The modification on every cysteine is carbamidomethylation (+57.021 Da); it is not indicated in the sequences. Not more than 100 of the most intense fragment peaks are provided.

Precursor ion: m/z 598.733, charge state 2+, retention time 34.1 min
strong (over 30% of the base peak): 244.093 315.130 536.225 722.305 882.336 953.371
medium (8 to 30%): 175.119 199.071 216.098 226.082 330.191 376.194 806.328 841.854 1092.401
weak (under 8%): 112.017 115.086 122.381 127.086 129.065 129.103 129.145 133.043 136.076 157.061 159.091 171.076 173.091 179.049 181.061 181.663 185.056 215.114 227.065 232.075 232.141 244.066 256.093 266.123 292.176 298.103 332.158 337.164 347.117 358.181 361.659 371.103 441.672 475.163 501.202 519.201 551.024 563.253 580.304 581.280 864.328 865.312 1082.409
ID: NEACWCGSGR
Assignment confidence: 0.99
Lower-ranked matches: none
Mods: only the fixed ones
Formula: C46H69N17O17S2
Share of listed intensity explained: 76%
Bonds covered: 8 of 9
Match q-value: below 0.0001
Source protein: Uncharacterized protein (Rv0613c, I6Y897)
Position in protein: 450-459
Precursor neutral mass: 1195.451 Da
Order not shown by the fragments: G7-S8
Peaks accounted for: y1 (175.119), y2 (232.141), y4 (376.194), y5 (536.225), y6 (722.305), y6++ (361.659), y7 (882.336), y7++ (441.672), y8 (953.371), y9 (1082.409), b2 (244.093), b3 (315.130), b4 (475.163), y2-NH3 (215.114), y4-H2O (358.181), y5-NH3 (519.201), y7-H2O (864.328), y7-NH3 (865.312), b2-H2O (226.082), b2-NH3 (227.065), b3-NH3 (298.103), a2 (216.098), int. AC (232.075), int. CW (347.117), immonium C(cam) (133.043), immonium W (159.091)

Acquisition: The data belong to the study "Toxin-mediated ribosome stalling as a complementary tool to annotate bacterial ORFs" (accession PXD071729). Taxon: Mycobacterium tuberculosis H37Rv. Digest: trypsin. Data acquired on Orbitrap Eclipse.